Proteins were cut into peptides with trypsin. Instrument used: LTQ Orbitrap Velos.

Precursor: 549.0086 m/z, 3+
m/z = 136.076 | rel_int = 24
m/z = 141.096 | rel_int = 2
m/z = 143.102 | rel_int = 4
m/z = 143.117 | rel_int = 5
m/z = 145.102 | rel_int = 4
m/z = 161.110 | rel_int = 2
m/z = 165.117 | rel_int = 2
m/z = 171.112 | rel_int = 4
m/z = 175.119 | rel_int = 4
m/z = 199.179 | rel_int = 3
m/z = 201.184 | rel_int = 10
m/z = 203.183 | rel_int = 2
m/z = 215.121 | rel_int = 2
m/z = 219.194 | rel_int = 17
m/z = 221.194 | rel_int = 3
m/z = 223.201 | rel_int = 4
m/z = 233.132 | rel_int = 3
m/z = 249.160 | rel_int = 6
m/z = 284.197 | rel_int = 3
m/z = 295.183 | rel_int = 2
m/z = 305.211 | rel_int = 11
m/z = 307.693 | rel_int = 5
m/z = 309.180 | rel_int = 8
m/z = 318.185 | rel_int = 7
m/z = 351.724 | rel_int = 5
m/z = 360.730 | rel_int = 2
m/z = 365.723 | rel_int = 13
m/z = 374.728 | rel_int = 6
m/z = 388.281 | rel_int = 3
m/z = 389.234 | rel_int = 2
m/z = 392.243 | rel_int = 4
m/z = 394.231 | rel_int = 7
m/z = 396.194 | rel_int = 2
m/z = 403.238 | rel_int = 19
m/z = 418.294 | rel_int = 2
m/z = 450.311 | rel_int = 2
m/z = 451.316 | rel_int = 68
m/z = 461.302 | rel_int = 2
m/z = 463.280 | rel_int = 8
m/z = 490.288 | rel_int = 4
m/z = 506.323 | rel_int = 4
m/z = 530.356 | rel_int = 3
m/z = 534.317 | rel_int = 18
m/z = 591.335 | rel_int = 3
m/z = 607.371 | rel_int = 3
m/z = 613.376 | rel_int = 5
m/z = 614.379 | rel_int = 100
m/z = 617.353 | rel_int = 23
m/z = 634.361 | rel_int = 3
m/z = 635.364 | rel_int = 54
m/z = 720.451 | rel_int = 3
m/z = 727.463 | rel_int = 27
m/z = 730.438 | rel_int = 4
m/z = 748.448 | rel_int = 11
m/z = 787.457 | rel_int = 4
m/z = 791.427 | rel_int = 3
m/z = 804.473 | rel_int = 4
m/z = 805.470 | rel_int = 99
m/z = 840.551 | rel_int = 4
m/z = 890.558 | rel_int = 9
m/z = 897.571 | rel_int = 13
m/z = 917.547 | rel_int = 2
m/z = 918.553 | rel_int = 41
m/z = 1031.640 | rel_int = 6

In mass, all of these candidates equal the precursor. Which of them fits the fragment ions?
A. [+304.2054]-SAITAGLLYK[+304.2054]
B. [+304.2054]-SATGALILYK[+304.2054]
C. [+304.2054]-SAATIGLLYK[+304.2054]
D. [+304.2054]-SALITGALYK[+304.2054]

Option: C; peptide: [+304.2054]-SAATIGLLYK[+304.2054]. The b and y ions that match come to 12 for A, 10 for B, 14 for C and 8 for D.

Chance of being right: 99%
Annotated peaks:
- y1, 451.32
- y2, 614.38
- y2^2, 307.69
- y3, 727.46
- y4, 840.55
- y5, 897.57
- b1, 392.24
- b2, 463.28
- b3, 534.32
- b4, 635.36
- b5, 748.45
- b6, 805.47
- b7, 918.55
- b8, 1031.64
- b4-H2O, 617.35
- b5-H2O, 730.44
- b6-H2O, 787.46
- a3, 506.32
- a4, 607.37
- a5, 720.45
- a7, 890.56
- int. IG-CO, 143.12
- int. IG, 171.11
- int. IGL, 284.20
- imm(Y), 136.08
- whole tag, 305.21